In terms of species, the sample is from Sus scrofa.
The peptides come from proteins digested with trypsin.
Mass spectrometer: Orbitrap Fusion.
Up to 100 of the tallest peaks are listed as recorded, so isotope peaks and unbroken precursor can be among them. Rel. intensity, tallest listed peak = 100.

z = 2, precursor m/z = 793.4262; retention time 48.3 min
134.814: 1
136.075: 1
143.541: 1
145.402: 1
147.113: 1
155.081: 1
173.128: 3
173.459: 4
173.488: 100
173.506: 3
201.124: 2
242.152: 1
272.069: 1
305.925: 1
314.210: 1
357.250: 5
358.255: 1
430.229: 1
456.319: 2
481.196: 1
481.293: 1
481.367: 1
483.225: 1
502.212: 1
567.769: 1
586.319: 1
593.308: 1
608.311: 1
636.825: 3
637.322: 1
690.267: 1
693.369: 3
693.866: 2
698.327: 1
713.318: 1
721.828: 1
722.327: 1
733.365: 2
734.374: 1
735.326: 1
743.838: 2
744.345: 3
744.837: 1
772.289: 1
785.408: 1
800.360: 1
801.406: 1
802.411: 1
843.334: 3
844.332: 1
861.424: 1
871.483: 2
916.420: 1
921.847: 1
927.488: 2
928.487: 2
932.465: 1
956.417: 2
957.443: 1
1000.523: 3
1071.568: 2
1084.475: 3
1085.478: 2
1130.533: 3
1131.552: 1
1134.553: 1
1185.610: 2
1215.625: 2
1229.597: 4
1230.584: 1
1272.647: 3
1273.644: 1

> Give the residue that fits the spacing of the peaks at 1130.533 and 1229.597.
gap=99.064; residue=valine (V); residue mass=99.068

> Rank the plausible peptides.
SLLSNAEGDKDVPIK
Assignment confidence: 0.99

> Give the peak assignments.
147.113 = y_1, 173.128 = a_2, 201.124 = b_2, 314.210 = b_3, 357.250 = y_3, 358.255 = y_3 iso1, 456.319 = y_4, 586.319 = b_6, 593.308 = y_11^2, 636.825 = y_12^2, 637.322 = y_12^2 iso1, 693.369 = y_13^2, 693.866 = y_13^2 iso1, 871.483 = y_8, 1000.523 = y_9, 1071.568 = y_10, 1130.533 = b_11, 1185.610 = y_11, 1229.597 = b_12, 1272.647 = y_12, 1273.644 = y_12 iso1

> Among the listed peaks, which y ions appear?
y1, y3, y4, y8, y9, y10, y11, y12 and y13.

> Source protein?
Carbonic anhydrase (CA1, A0A8D0JYP3), residues 235 to 249.